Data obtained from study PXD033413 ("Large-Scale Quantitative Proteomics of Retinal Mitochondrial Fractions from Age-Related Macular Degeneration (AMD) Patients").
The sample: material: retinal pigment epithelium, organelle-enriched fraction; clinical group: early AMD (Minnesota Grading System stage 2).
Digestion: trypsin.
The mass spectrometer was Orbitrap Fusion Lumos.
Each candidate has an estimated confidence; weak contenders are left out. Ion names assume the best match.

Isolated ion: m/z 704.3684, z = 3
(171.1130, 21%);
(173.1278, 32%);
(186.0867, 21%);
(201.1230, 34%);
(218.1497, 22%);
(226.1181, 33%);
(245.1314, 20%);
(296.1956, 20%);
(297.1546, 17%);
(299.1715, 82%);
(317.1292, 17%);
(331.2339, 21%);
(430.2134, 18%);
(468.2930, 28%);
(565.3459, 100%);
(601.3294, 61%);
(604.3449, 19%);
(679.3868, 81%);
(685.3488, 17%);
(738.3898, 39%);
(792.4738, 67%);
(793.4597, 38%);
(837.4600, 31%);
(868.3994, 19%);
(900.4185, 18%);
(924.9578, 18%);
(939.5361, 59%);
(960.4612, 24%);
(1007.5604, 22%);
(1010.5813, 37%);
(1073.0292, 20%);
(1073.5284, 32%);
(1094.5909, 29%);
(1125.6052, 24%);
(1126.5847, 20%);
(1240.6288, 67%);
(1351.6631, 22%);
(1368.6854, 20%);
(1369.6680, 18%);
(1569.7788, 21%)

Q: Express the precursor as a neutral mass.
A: Mass (neutral) 2110.083 Da, computed as (m/z − 1.00728) × 3.

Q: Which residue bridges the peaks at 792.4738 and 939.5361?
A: The separation is 147.0623, consistent with phenylalanine (F) at residue mass 147.0684.

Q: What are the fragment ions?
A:
- 218.1497: y2 +AK
- 331.2339: y3 +L
- 468.2930: y4 +H
- 565.3459: y5 +P
- 679.3868: y6 +N
- 792.4738: y7 +I
- 939.5361: y8 +F
- 1010.5813: y9 +A
- 1125.6052: y10 +D
- 1240.6288: y11 +D
- 1368.6854: y12 +Q
- 171.1130: b2 +LG
- 299.1715: b3 +Q
- 430.2134: b4 +M
- 201.1230: y2-NH3
- 1351.6631: y12-NH3
- 186.0867: int. GQ
- 245.1314: int. ML
- 317.1292: int. GQM

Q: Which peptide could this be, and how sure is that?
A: LGQMLSIQDDAFINPHLAK
P(correct): 99%
Could also be: nothing close

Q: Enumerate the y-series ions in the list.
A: y2, y3, y4, y5, y6, y7, y8, y9, y10, y11 and y12.

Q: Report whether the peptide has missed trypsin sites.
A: None.

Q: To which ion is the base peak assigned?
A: m/z 565.3459, ion y5, the last 5 residues (PHLAK), charge 1+.

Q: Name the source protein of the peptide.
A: Atypical kinase COQ8A, mitochondrial (COQ8A, Q8NI60), residues 277 to 295.